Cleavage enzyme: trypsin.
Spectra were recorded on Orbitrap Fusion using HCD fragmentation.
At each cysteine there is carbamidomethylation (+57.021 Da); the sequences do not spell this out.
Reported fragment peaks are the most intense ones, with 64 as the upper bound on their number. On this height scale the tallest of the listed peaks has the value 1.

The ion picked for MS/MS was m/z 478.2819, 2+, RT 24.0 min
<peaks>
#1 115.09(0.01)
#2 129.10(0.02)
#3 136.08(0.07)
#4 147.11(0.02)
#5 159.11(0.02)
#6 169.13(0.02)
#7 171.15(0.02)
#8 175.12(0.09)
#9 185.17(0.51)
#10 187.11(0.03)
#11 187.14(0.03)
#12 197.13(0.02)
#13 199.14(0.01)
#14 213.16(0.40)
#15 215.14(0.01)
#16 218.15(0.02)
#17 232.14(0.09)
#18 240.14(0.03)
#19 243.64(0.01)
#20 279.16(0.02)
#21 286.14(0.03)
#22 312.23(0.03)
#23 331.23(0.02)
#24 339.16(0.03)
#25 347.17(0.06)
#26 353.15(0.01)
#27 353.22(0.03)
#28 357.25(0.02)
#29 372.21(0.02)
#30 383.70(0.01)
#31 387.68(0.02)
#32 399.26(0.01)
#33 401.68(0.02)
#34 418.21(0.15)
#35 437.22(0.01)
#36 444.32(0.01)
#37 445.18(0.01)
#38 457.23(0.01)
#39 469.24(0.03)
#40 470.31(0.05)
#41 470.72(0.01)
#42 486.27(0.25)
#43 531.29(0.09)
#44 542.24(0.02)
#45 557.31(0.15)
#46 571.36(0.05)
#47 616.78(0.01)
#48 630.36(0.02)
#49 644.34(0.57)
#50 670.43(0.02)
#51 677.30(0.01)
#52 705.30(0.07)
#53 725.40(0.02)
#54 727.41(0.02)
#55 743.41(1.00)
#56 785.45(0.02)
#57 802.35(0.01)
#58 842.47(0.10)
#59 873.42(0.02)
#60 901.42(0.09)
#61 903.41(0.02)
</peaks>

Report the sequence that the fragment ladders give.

At charge 2+, a precursor m/z of 478.2819 gives a neutral mass of 954.549 Da.

y ions read from the C-terminal end; the starting point is water plus a proton (19.018):
y1 175.12: +156.10 = R
y ion 486.27: +311.15 = residues not identified by this step
y ion 557.31: +71.04 = A
y ion 644.34: +87.03 = S
y ion 743.41: +99.07 = V
y ion 842.47: +99.06 = V
End of the y ladder to MH+: 113.09 = L/I

b series, read from the N-terminus, beginning at a proton (1.007):
b2 213.16: +212.15 = a gap consistent with L/I + V
b3 312.23: +99.07 = V
b4 399.26: +87.03 = S

That gives LVVSA[311.15 Da]R; these steps do not settle the rest. Mass does not tell L from I, so L stands for either.

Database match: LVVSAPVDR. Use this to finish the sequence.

- PVD: calculated 311.148, observed 311.15
Its calculated mass is 954.550 Da, and the precursor gives 954.549.

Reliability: 0.99
Annotation: 743.41 = y7; 644.34 = y6; 185.17 = a2; 213.16 = b2; 486.27 = y4; 557.31 = y5; 842.47 = y8; 175.12 = y1; 312.23 = b3; 187.11 = int(VS); 469.24 = y4-NH3; 279.16 = y5(2+); 725.40 = y7-H2O; 171.15 = int(VV-CO); 169.13 = int(PV-CO); 372.21 = y7(2+); 159.11 = int(VS-CO); 197.13 = int(PV); 243.64 = y4(2+); 199.14 = int(VV); 399.26 = b4